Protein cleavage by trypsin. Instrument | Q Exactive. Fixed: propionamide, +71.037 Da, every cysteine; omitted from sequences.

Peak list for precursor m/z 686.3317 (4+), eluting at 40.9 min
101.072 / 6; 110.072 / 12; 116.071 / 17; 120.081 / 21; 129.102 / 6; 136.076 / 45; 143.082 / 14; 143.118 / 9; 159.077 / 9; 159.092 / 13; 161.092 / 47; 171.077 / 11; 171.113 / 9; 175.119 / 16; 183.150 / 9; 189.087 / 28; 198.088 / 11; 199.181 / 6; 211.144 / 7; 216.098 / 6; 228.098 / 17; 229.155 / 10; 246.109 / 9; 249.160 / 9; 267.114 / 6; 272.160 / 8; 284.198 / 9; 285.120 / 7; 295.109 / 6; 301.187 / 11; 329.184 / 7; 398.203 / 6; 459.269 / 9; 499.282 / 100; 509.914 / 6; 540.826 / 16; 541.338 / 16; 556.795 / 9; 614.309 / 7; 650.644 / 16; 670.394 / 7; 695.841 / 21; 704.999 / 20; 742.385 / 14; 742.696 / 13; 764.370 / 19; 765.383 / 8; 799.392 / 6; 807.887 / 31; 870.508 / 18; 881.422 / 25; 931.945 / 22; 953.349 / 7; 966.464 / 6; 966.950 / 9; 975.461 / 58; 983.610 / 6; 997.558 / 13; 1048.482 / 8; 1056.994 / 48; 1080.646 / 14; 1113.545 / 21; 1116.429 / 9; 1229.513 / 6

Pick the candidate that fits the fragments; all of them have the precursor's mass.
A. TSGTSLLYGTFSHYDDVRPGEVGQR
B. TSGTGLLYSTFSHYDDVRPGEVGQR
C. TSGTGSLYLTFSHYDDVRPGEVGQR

B

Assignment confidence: very strong
Annotated peaks: imm. Q 101.072 | imm. H 110.072 | imm. F 120.081 | imm. Y 136.076 | GL-CO internal 143.118 | GT internal 159.077 | a2+ 161.092 | b2-H2O+ 171.077 | GL internal 171.113 | y1+ 175.119 | b2+ 189.087 | GTG-H2O internal 198.088 | GTG internal 216.098 | b3-H2O+ 228.098 | b3+ 246.109 | TGL internal 272.160 | GLL internal 284.198 | GTGL internal 329.184 | y4+ 459.269 | y9++ 499.282 | y13+++ 509.914 | y10++ 556.795 | y11++ 614.309 | y17+++ 650.644 | y12++ 695.841 | y18+++ 704.999 | y7+ 742.385 | y19+++ 742.696 | y13++ 764.370 | y21+++ 799.392 | y14++ 807.887 | y15++ 881.422 | y16++ 931.945 | y17-H2O++ 966.464 | y17-NH3++ 966.950 | y17++ 975.461 | y9+ 997.558 | y18-NH3++ 1048.482 | y18++ 1056.994 | y19++ 1113.545